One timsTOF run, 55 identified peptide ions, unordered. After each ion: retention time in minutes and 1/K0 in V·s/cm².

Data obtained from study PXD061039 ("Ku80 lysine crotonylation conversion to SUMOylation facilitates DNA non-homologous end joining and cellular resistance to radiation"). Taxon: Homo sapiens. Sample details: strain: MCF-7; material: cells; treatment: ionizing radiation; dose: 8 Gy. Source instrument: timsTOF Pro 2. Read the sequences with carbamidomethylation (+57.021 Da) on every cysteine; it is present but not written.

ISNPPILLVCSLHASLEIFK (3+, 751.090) RT 82.9 min; 1/K0 = 0.925
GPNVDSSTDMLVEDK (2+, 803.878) RT 28.5 min; 1/K0 = 1.044
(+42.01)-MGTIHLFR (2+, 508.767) RT 53.0 min; 1/K0 = 0.869
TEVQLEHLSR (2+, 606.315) RT 12.1 min; 1/K0 = 0.931
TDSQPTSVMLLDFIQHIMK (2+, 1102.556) RT 87.0 min; 1/K0 = 1.269
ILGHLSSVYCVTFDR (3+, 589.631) RT 46.5 min; 1/K0 = 0.847
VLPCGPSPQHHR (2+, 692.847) RT 4.4 min; 1/K0 = 0.974
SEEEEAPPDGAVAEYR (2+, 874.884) RT 19.9 min; 1/K0 = 1.063
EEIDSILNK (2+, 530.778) RT 28.7 min; 1/K0 = 0.870
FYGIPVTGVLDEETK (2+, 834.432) RT 64.1 min; 1/K0 = 1.084
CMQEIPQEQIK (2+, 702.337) RT 20.2 min; 1/K0 = 1.000
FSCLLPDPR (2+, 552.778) RT 36.2 min; 1/K0 = 0.876
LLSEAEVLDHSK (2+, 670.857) RT 24.2 min; 1/K0 = 1.031
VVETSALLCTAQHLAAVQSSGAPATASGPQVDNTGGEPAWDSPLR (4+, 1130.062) RT 73.4 min; 1/K0 = 1.217
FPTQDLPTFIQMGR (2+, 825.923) RT 66.8 min; 1/K0 = 1.074
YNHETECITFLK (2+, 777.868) RT 25.6 min; 1/K0 = 1.063
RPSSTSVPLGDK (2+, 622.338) RT 6.5 min; 1/K0 = 0.932
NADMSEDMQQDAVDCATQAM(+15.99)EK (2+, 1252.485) RT 32.0 min; 1/K0 = 1.281
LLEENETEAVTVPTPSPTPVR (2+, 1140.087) RT 46.5 min; 1/K0 = 1.265
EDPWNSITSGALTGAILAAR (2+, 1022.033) RT 80.2 min; 1/K0 = 1.208
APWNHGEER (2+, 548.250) RT 2.2 min; 1/K0 = 0.878
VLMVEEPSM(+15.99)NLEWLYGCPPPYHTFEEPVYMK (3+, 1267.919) RT 79.6 min; 1/K0 = 1.174
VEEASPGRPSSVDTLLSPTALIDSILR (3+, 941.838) RT 85.2 min; 1/K0 = 1.033
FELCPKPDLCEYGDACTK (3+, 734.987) RT 39.1 min; 1/K0 = 0.912
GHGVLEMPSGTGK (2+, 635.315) RT 12.9 min; 1/K0 = 0.953
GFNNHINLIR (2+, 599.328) RT 22.0 min; 1/K0 = 0.936
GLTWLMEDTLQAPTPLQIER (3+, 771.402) RT 80.8 min; 1/K0 = 0.939
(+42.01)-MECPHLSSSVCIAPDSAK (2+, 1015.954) RT 43.1 min; 1/K0 = 1.179
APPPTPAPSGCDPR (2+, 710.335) RT 8.9 min; 1/K0 = 0.980
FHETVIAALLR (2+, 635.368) RT 47.1 min; 1/K0 = 0.968
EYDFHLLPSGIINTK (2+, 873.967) RT 60.5 min; 1/K0 = 1.149
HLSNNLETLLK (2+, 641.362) RT 32.0 min; 1/K0 = 0.985
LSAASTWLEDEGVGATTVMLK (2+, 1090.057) RT 71.1 min; 1/K0 = 1.254
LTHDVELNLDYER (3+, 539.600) RT 31.1 min; 1/K0 = 0.821
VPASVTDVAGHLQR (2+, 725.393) RT 24.4 min; 1/K0 = 1.072
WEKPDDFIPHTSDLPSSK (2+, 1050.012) RT 39.6 min; 1/K0 = 1.195
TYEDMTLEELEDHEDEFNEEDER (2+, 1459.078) RT 55.5 min; 1/K0 = 1.336
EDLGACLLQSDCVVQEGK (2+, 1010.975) RT 50.5 min; 1/K0 = 1.197
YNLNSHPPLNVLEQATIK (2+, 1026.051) RT 49.5 min; 1/K0 = 1.214
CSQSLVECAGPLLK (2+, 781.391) RT 40.5 min; 1/K0 = 1.057
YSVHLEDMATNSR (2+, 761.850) RT 22.0 min; 1/K0 = 1.021
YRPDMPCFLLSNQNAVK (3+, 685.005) RT 46.7 min; 1/K0 = 0.860
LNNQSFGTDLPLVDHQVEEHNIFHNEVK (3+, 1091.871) RT 51.7 min; 1/K0 = 1.089
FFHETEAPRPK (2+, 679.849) RT 7.0 min; 1/K0 = 1.008
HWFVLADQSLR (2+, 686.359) RT 44.2 min; 1/K0 = 1.014
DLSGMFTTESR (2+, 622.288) RT 39.2 min; 1/K0 = 0.934
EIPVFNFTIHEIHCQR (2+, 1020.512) RT 51.0 min; 1/K0 = 1.221
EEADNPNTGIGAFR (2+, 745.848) RT 23.7 min; 1/K0 = 1.006
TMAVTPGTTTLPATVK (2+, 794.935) RT 34.4 min; 1/K0 = 1.063
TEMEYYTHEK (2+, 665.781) RT 7.3 min; 1/K0 = 0.960
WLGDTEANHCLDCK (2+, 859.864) RT 20.7 min; 1/K0 = 1.094
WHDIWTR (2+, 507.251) RT 21.6 min; 1/K0 = 0.844
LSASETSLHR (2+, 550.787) RT 6.4 min; 1/K0 = 0.898
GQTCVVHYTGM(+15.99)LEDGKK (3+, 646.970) RT 10.6 min; 1/K0 = 0.910
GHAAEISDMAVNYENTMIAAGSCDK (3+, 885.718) RT 50.3 min; 1/K0 = 0.975